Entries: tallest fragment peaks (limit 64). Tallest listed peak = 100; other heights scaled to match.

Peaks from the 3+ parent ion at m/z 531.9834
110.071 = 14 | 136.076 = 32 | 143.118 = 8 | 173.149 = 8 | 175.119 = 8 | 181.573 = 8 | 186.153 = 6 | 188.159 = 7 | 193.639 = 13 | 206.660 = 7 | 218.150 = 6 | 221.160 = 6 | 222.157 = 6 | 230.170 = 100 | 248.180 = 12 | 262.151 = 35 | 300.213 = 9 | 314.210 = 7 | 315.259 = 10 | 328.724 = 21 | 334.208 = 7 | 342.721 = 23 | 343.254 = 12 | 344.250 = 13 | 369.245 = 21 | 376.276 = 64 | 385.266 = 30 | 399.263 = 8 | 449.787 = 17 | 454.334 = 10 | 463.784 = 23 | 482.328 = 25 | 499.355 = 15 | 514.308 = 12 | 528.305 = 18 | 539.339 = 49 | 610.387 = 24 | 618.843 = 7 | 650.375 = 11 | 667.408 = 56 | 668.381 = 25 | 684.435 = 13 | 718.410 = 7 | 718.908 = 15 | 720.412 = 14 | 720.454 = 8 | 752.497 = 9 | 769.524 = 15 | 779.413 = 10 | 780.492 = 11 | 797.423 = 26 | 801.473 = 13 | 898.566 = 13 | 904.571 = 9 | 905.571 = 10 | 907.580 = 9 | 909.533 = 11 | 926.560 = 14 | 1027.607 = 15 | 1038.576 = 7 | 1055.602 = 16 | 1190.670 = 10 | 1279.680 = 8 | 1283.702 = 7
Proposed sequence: [TMT6plex]-RIQGIEEYK[TMT6plex] - near certain, 99%
Mods: a TMT 6/10/11-plex tag on the N-terminus and a TMT 6/10/11-plex tag on K9
Theoretical neutral mass: 1592.9292 Da
Precursor error: -0.5 ppm
Share of listed intensity explained: 61%
Backbone bonds with an ion: 8 of 8
Taxon: Mus musculus
Observed mass: 1592.928 Da
Stretches of unproven order: none
Labelled peaks:
110.071 = 14 unassigned | 136.076 = 32 imm. Y | 143.118 = 8 unassigned | 173.149 = 8 unassigned | 175.119 = 8 unassigned | 181.573 = 8 unassigned | 186.153 = 6 unassigned | 188.159 = 7 unassigned | 193.639 = 13 b1^2 | 206.660 = 7 unassigned | 218.150 = 6 unassigned | 221.160 = 6 unassigned | 222.157 = 6 unassigned | 230.170 = 100 intact tag | 248.180 = 12 unassigned | 262.151 = 35 unassigned | 300.213 = 9 unassigned | 314.210 = 7 b3^2 | 315.259 = 10 unassigned | 328.724 = 21 unassigned | 334.208 = 7 b4-17^2 | 342.721 = 23 b4^2 | 343.254 = 12 unassigned | 344.250 = 13 unassigned | 369.245 = 21 unassigned | 376.276 = 64 y1 | 385.266 = 30 unassigned | 399.263 = 8 b5^2 | 449.787 = 17 unassigned | 454.334 = 10 unassigned | 463.784 = 23 b6^2 | 482.328 = 25 b2-17 | 499.355 = 15 b2 | 514.308 = 12 unassigned | 528.305 = 18 b7^2 | 539.339 = 49 y2 | 610.387 = 24 b3-17 | 618.843 = 7 unassigned | 650.375 = 11 y3-18 | 667.408 = 56 b4-17 | 668.381 = 25 y3 | 684.435 = 13 b4 | 718.410 = 7 unassigned | 718.908 = 15 unassigned | 720.412 = 14 unassigned | 720.454 = 8 unassigned | 752.497 = 9 unassigned | 769.524 = 15 unassigned | 779.413 = 10 y4-18 | 780.492 = 11 b5-17 | 797.423 = 26 y4 | 801.473 = 13 unassigned | 898.566 = 13 a6 | 904.571 = 9 unassigned | 905.571 = 10 unassigned | 907.580 = 9 unassigned | 909.533 = 11 b6-17 | 926.560 = 14 b6 | 1027.607 = 15 a7 | 1038.576 = 7 b7-17 | 1055.602 = 16 b7 | 1190.670 = 10 y8-18 | 1279.680 = 8 unassigned | 1283.702 = 7 unassigned

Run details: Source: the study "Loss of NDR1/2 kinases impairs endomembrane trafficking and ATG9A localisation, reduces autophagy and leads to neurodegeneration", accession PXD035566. The sample originates from Mus musculus. Conditions of this sample: strain: C57BL/6J background; material: hippocampus; time: postnatal day 20; extract: total proteome (phospho-enrichment flow-through), high-pH reversed-phase fraction; tmt mix: 5 control and 5 Ndr1/2 double knockout hippocampi; fraction: high-pH fraction 4. Proteins were cut into peptides with trypsin. Instrument: Orbitrap Eclipse; fragmentation: HCD.